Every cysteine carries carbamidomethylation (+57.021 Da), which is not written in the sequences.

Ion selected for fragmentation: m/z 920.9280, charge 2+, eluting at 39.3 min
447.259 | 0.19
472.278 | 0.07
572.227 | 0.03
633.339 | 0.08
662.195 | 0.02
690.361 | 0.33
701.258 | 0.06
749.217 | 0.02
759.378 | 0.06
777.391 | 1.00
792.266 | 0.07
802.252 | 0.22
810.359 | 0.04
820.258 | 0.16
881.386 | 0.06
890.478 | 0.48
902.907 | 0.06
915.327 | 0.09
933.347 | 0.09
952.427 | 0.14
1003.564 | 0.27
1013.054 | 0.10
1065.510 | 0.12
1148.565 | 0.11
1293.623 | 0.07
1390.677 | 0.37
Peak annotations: y7 810.359; y8 881.386; y9 952.427; y10 1065.510; y12 1293.623; y13 1390.677
Matches: {"DAYTPDIIAASDCMLGK": "90%"}
Modifications: only the fixed ones
Calculated mass: 1839.8383 Da
Share of listed intensity explained: 19%
Bonds covered: 6 of 16
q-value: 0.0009

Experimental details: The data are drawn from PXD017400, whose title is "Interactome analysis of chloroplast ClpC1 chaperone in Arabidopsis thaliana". This one is from Arabidopsis thaliana. Recorded for this sample: material: rosette leaf, StrepTactin affinity eluate. The digesting enzyme was trypsin. Run on Q Exactive.